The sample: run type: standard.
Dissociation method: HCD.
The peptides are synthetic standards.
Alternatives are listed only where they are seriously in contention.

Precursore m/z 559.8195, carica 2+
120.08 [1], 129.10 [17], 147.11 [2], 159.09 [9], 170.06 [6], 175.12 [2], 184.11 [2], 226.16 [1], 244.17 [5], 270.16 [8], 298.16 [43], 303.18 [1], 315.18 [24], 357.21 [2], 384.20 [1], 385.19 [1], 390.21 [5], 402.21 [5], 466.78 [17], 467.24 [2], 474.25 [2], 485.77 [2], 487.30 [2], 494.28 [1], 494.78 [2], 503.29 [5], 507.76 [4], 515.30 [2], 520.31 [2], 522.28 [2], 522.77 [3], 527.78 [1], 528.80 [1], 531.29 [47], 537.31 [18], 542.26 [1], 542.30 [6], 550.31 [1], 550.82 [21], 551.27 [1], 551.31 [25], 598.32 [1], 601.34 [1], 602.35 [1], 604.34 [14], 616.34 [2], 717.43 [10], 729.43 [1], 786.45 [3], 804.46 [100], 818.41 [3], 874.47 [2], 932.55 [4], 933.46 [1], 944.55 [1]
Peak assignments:
- y7, 804.46
- b2-NH3, 298.16
- prec-NH3^2, 551.31
- b2, 315.18
- prec-H2O^2, 550.82
- y8^2, 466.78
- y5, 604.34
- y6, 717.43
- immonium W, 159.09
- y4, 503.29
- y3, 390.21
- b3, 402.21
- y8, 932.55
- y7-H2O, 786.45
- y1, 175.12
- b4, 515.30
- a4, 487.30
- b5, 616.34
- b6, 729.43
- y2, 303.18
- b3-NH3, 385.19
- b3-H2O, 384.20
Assignment: WKSLTLSQR (prob. 0.99)
Modified residues: none
Molecular formula: C50H83N15O14
Precursor error: +0.0 ppm
Bonds covered: 8 of 8
Measured neutral mass: 1117.624 Da
Residues the ladder does not order: none